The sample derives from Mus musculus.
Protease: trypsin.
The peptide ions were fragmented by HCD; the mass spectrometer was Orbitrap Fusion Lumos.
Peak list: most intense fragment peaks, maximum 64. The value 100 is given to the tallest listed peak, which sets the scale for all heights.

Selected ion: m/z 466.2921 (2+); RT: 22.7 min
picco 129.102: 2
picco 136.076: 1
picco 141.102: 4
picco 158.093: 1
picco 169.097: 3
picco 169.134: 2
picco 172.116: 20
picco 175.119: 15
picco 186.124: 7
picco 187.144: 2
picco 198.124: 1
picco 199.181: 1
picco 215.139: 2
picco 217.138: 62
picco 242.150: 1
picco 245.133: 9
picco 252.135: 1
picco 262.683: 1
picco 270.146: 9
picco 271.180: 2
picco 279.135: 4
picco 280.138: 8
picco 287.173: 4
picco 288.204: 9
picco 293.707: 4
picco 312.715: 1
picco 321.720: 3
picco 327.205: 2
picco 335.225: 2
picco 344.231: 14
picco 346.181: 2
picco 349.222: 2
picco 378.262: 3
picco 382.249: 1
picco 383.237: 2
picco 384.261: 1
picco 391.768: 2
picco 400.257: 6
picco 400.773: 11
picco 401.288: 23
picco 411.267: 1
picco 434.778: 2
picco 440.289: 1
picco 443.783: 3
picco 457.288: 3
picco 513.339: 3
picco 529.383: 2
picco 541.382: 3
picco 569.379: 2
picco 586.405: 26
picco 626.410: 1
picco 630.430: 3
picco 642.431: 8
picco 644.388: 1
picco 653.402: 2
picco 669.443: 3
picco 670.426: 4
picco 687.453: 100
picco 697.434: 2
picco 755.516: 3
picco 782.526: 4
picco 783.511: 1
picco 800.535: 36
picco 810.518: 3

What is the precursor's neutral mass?
The neutral mass is 930.570 Da, from (m/z − 1.00728) × 2.

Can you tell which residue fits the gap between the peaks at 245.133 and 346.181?
The separation is 101.048, consistent with threonine (T) at residue mass 101.048.

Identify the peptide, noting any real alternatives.
MLTK[+57.0215]IIR
Confidence in the match: 90%
Next best: none in contention

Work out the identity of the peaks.
158.093 [y_1-NH3] | 175.119 [y_1] | 187.144 [internal LT-CO] | 215.139 [internal LT] | 217.138 [a_2] | 245.133 [b_2] | 271.180 [y_2-NH3] | 287.173 [internal TK[+57.0215]] | 288.204 [y_2] | 293.707 [y_4 2+] | 335.225 [y_5-H2O 2+] | 344.231 [y_5 2+] | 346.181 [b_3] | 382.249 [internal LTK[+57.0215]-H2O] | 384.261 [y_3-NH3] | 391.768 [y_6-H2O 2+] | 400.257 [internal LTK[+57.0215]] | 400.773 [y_6 2+] | 401.288 [y_3] | 457.288 [parent-H2O 2+] | 513.339 [internal LTK[+57.0215]I] | 569.379 [y_4-NH3] | 586.405 [y_4] | 644.388 [b_5] | 669.443 [y_5-H2O] | 670.426 [y_5-NH3] | 687.453 [y_5] | 782.526 [y_6-H2O] | 783.511 [y_6-NH3] | 800.535 [y_6]

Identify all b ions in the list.
b2, b3 and b5.